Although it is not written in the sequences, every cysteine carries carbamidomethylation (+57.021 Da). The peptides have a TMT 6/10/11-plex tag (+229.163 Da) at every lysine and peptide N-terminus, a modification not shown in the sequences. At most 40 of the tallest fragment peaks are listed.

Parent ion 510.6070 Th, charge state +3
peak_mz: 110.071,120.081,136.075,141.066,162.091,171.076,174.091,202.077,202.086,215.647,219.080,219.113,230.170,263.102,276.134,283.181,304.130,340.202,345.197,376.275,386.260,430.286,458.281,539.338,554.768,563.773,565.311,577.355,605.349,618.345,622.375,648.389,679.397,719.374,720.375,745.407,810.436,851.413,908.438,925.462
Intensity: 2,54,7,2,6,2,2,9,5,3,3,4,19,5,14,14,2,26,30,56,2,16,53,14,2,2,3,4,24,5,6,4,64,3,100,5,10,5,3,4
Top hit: DIFDMGT[Dehydrated]YK (prob. 90%)
Precursor error: -0.6 ppm; Matched intensity: 85%; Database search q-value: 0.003; Stretches of unproven order: none
Assigned peaks:
  120.081 F immonium
  136.075 Y immonium
  141.066 internal GT[Dehydrated]
  230.170 cleaved tag
  263.102 internal FD
  304.130 internal GT[Dehydrated]Y
  340.202 y4 2+
  345.197 b1
  376.275 y1
  430.286 a2
  458.281 b2
  539.338 y2
  577.355 a3
  605.349 b3
  622.375 y3
  679.397 y4
  720.375 b4
  810.436 y5
  851.413 b5
  908.438 b6
  925.462 y6

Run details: This one is from Chryseobacterium sp. P567. Sample conditions: strain: WX1; material: cells; time: 24 h; medium: doxycycline degradation medium. Protease for the digest: trypsin. MS instrument: Orbitrap Exploris 480 | fragmentation: HCD.